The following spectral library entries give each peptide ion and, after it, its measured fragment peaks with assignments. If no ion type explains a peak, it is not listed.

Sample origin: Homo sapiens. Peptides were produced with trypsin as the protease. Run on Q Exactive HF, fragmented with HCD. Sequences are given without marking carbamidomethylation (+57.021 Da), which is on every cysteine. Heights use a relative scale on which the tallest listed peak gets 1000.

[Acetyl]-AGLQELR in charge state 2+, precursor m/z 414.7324
(101.07 86) immonium Q
(102.06 44) immonium E
(112.09 42) immonium R-NH3
(114.06 171) b1
(129.11 28) immonium R
(143.12 479) int GL-CO
(153.07 32) b2-H2O
(158.09 84) y1-NH3
(171.08 102) b2
(171.11 126) int GL
(175.12 403) y1
(240.10 23) int QE-H2O
(242.15 28) int LQ
(256.17 116) a3
(258.11 47) int QE
(264.15 97) y4-H2O++
(271.18 51) y2-NH3
(284.16 69) b3
(288.20 366) y2
(299.17 33) int GLQ
(399.23 32) y3-H2O
(405.73 62) p-H2O++
(417.25 243) y3
(527.29 93) y4-H2O
(528.28 224) y4-NH3
(545.30 1000) y4
(658.39 78) y5
(698.39 25) y6-NH3
(715.41 333) y6
Estimated confidence: 99%

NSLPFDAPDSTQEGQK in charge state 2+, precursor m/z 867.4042
(101.07 49) immonium Q
(120.08 53) immonium F
(129.10 89) y1-H2O
(130.09 28) y1-NH3
(147.11 82) y1
(173.13 24) int SL-CO
(174.09 96) a2
(184.07 102) b2-H2O
(201.12 21) int SL
(202.08 418) b2
(217.13 265) int PF-CO
(245.13 166) int PF
(284.12 21) int DAP
(287.17 48) a3
(297.16 337) b3-H2O
(298.14 89) b3-NH3
(315.17 487) b3
(332.19 106) y3
(334.14 18) int FDA
(360.15 497) int PFD
(431.19 254) int PFDA
(461.24 51) y4
(473.24 35) int LPFD
(495.23 29) y9++
(530.75 20) y10++
(572.27 28) y5-NH3
(589.29 65) y5
(643.27 33) int PFDAPD
(657.29 18) b6-NH3
(690.34 49) y6
(701.32 33) y13-H2O++
(710.32 345) y13++
(766.86 78) y14++
(777.37 150) y7
(892.40 55) y8
(971.43 39) y9-H2O
(972.43 50) y9-NH3
(989.45 1000) y9
(1060.49 426) y10
(1157.52 22) y11-H2O
(1175.52 345) y11
(1401.62 39) y13-H2O
(1402.61 49) b13
(1419.64 657) y13
Estimated confidence: 99%

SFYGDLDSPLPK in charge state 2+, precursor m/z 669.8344
(120.08 277) immonium F
(129.10 241) y1-H2O
(130.09 76) y1-NH3
(136.08 1000) immonium Y
(147.11 194) y1
(207.11 541) a2
(226.16 50) y2-H2O
(235.11 164) b2
(244.17 217) y2
(454.30 61) y4
(541.34 91) y5
(656.36 90) y6
(769.44 77) y7
(941.49 242) y9
(1104.56 220) y10
Estimated confidence: 99%

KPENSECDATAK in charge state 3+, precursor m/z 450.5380
(102.06 676) immonium E
(129.10 1000) y1-H2O
(130.09 309) y1-NH3
(133.04 395) immonium C(cam)
(147.11 694) y1
(200.14 108) y2-H2O
(209.13 63) b2-NH3
(218.15 342) y2
(226.12 109) b4-H2O++
(226.16 203) b2
(319.20 277) y3
(334.15 109) b6-H2O++
(337.19 104) b3-H2O
(341.15 149) int PEN
(347.10 106) int CDA
(355.20 110) b3
(372.23 91) y4-H2O
(390.24 355) y4
(428.18 79) int PENS
(452.21 231) b4-NH3
(469.24 143) b4
(487.25 63) y5-H2O
(505.26 513) y5
(538.27 194) b5-H2O
(539.25 78) b5-NH3
(556.27 576) b5
(647.29 79) y6-H2O
(665.29 692) y6
(685.32 263) b6
Estimated confidence: 99%

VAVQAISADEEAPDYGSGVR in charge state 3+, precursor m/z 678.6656
(101.07 92) immonium Q
(102.06 303) immonium E
(136.08 210) immonium Y
(143.12 88) a2
(171.11 146) b2
(175.12 276) y1
(274.10 82) int SAD
(299.17 110) int AVQ
(313.19 83) int QAI
(370.21 126) int AVQA
(374.12 61) int DEE
(398.24 47) b4
(403.15 61) int SADE
(425.71 460) y8++
(461.23 63) y9++
(469.28 209) b5
(475.26 202) y5
(554.37 48) a6
(582.37 158) b6
(638.33 471) y6
(753.35 275) y7
(850.40 1000) y8
(921.44 215) y9
(1050.48 75) y10
Estimated confidence: 99%